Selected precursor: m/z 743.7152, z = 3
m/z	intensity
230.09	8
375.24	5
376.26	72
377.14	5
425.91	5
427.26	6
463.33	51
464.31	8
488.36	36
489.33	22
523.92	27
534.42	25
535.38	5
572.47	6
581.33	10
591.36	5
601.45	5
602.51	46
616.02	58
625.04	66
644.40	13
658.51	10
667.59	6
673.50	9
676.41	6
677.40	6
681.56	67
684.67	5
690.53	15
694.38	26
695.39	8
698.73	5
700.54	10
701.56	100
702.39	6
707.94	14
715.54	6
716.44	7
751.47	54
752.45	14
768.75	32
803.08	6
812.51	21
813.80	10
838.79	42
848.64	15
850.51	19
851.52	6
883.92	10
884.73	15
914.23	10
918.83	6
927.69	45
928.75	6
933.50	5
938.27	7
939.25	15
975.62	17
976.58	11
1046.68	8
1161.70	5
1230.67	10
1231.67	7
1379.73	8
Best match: (tmt)-LVSDPAYADSMVGC(cam)ASK(tmt)
Reliability: 99%
Molecular formula: C90[13C]8H159N21[15N]2O31S2
Monoisotopic mass: 2228.1223 Da
Precursor mass error: +0.7 ppm
Cleavages seen: 12 of 16
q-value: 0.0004
Measured neutral mass: 2228.124 Da
Residues whose order the peaks leave open: L1-D4, P5-A6
Explained peaks:
y1: 376.26
y1 13C: 377.14
y6++: 425.91
y2: 463.33
y2 13C: 464.31
b7++: 488.36
b8++: 523.92
y3: 534.42
y3 13C: 535.38
b9-H2O++: 572.47
b9++: 581.33
b10-H2O++: 616.02
b10++: 625.04
b4: 644.40
y4-H2O: 676.41
b11-H2O++: 681.56
b11++: 690.53
y4: 694.38
y4 13C: 695.39
y11-H2O++: 700.54
y5: 751.47
y5 13C: 752.45
b13++: 768.75
b6: 812.51
b14++: 848.64
y6: 850.51
y6 13C: 851.52
b15++: 883.92
b16++: 927.69
b7: 975.62
b7 13C: 976.58
b8: 1046.68
b9: 1161.70
b10-H2O: 1230.67
b10-H2O 13C: 1231.67
b11: 1379.73

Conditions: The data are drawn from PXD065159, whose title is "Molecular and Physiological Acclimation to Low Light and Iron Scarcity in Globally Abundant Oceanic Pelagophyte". In terms of species, the sample is from Pelagomonas calceolata. Experimental condition: strain: CCMP1756; material: cells; medium: Aquil synthetic seawater; mixed conditions: iron replete, deplete and resupply at high and low light, day and night, plus pooled reference; fraction: 9. Proteins were subjected to digestion with trypsin. The instrument was LTQ Orbitrap Velos, and the fragmentation method was CID. The fragment scans are low resolution (about ±0.5 m/z).